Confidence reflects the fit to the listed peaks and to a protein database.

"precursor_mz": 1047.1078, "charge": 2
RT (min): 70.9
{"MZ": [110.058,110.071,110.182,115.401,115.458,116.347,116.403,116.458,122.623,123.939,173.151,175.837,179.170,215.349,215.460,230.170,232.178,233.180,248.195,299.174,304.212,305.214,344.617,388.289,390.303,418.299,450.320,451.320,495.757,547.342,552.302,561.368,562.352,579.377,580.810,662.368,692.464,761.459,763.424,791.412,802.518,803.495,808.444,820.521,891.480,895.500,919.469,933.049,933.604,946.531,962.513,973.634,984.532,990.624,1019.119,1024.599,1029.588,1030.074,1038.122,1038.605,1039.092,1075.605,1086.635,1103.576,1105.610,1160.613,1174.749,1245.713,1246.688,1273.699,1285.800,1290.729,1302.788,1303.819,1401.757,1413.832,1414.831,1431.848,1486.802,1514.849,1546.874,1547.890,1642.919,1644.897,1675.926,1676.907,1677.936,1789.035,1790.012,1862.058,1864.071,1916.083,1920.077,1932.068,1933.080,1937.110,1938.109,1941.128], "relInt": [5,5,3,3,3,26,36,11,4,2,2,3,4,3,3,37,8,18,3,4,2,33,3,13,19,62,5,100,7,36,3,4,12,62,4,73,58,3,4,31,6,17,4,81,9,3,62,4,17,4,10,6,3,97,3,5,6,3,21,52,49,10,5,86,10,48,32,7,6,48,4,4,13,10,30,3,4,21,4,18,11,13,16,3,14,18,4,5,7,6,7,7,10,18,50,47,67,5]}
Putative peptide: (tmtpro)-IEDEQALGIQLQK(tmtpro)
How sure: 99%
Modifications: a TMTpro tag on the N-terminus and a TMTpro tag on K13 | Calculated monoisotopic mass: 2092.2025 Da | Intensity explained: 63% | Bond coverage: 11 of 12 | From protein: Myosin-2 (MYH2, Q9UKX2) | Location: 1100-1112 | Protein's organism: Homo sapiens | Neutral mass: 2092.201 Da
Identified fragments:
451.32: y1
579.38: y2
692.46: y3
820.52: y4
933.60: y5
990.62: y6
1174.75: y8
1431.85: y10
1546.87: y11
1675.93: y12
418.30: b1
547.34: b2
662.37: b3
791.41: b4
919.47: b5
1160.61: b8
1273.70: b9
1401.76: b10
1514.85: b11
561.37: y2-H2O
562.35: y2-NH3
802.52: y4-H2O
803.50: y4-NH3
1413.83: y10-H2O
1414.83: y10-NH3
390.30: a1
763.42: a4
891.48: a5
1245.71: a9
1038.61: precursor-NH3 2+
299.17: int GIQ
305.21: tag ion
1039.09: precursor-NH3 2+ 13C
1547.89: y11 13C
1676.91: y12 13C
1677.94: y12 13C2

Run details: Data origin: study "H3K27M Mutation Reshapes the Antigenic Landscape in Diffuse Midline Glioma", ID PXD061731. The sample is from Homo sapiens. The study asks how the H3K27M histone mutation shapes HLA class I peptide presentation in paediatric diffuse midline glioma. Patient-derived H3K27M-mutant cell lines and isogenic lines with the mutant allele knocked out were profiled by immunopeptidomics, basal and after IFN-gamma stimulation. This subset holds the untreated BT245 parental and knockout samples, each as two acetonitrile fraction pools. Sample details: strain: BT245; material: cells; genotype: H3K27M mutant (parental); health: diffuse midline glioma, H3K27-altered; treatment: untreated; medium: tumour stem medium; extract: HLA class I immunoprecipitation (W6/32). Digestion: trypsin. Fragmentation by HCD; spectra measured on Orbitrap Exploris 480.